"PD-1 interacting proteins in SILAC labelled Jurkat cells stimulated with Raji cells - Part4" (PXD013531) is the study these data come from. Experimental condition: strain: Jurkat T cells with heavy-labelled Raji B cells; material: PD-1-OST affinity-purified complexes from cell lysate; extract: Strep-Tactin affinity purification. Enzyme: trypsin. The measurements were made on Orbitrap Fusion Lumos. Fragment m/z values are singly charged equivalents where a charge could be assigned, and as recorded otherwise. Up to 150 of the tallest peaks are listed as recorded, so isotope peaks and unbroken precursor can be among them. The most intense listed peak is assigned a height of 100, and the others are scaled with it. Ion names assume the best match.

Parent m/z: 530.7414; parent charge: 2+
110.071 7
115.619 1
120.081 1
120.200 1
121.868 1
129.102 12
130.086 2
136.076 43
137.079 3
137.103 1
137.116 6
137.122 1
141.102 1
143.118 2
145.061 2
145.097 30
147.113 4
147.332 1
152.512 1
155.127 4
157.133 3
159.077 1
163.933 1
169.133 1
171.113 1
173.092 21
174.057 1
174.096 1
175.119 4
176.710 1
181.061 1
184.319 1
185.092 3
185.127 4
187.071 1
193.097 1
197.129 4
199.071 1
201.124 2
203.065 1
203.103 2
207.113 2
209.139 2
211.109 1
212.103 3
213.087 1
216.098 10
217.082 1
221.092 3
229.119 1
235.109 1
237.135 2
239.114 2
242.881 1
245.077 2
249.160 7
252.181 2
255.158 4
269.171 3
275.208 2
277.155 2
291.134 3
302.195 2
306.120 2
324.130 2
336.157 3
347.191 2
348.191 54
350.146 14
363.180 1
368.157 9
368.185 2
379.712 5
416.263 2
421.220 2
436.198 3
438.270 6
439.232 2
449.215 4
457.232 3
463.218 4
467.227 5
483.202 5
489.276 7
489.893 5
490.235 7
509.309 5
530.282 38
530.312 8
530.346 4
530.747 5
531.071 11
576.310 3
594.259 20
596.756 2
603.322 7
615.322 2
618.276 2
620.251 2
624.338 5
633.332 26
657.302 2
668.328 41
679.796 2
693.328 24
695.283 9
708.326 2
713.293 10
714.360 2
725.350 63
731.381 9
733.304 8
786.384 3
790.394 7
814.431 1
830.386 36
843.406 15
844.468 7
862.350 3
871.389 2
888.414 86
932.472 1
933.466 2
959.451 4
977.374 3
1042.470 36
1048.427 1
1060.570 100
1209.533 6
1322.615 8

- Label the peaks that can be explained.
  [(185.127, "y1 +R(+10)"), (348.191, "y2 +Y"), (463.218, "y3 +D"), (594.259, "y4 +M"), (693.328, "y5 +V"), (830.386, "y6 +H"), (368.157, "b3 +ETH"), (467.227, "b4 +V"), (713.293, "b6 +MD"), (213.087, "b2-H2O"), (350.146, "b3-H2O"), (449.215, "b4-H2O"), (695.283, "b6-H2O"), (203.103, "a2"), (439.232, "a4"), (483.202, "internal HVMD"), (110.071, "immonium H"), (136.076, "immonium Y"), (137.079, "immonium Y iso1")]

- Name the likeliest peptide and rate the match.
  ETHVMDYR(+10)
Estimated probability: 0.99

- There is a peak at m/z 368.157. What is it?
  m/z 368.157: b3, the first 3 residues (ETH), charge 1+.